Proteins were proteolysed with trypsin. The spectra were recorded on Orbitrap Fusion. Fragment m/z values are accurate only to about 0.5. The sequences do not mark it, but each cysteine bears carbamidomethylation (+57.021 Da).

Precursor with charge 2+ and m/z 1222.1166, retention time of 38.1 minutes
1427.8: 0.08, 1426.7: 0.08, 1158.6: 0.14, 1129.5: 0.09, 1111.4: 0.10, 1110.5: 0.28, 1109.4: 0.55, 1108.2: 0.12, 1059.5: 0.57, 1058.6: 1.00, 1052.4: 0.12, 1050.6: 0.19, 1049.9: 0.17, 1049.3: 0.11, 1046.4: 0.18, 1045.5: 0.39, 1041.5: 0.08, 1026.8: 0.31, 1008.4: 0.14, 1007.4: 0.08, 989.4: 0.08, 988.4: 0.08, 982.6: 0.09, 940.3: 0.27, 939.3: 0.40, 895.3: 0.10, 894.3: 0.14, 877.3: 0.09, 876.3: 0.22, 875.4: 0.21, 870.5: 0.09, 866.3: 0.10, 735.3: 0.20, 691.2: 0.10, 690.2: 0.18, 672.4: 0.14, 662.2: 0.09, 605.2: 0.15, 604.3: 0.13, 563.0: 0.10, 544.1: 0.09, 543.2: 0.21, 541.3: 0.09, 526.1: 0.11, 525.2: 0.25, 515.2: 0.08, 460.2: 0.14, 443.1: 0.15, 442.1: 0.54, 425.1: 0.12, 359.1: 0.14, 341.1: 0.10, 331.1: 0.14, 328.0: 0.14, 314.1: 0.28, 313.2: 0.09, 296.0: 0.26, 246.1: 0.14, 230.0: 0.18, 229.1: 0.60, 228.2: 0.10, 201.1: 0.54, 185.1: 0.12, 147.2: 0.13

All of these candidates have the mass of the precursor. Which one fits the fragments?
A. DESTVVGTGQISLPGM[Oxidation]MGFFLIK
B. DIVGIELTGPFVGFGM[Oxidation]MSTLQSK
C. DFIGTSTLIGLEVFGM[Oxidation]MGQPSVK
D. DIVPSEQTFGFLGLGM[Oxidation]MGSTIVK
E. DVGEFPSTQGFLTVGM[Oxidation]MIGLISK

Answer: D
Matches (b and y ions) = 3 for A, 5 for B, 2 for C, 16 for D and 2 for E.

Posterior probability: 90%
Lower-ranked matches: DIVPSEQTFGFLGLGMM[Oxidation]GSTIVK [10%]
Ions assigned, assuming the first: 1058.6 y20(2+); 229.1 b2; 1109.4 y11; 201.1 a2; 442.1 y4-H2O; 939.3 y9; 1110.5 y11 isotope; 940.3 y9 isotope; 735.3 y7; 443.1 y4-H2O isotope; 328.0 b3; 460.2 y4; 359.1 y3; 246.1 y2; 604.3 y6; 147.2 y1; 1052.4 y10; 1108.2 y21(2+); 425.1 b4; 341.1 y3-H2O; 228.2 y2-H2O; 870.5 b8; 1427.8 y14 isotope; 1426.7 y14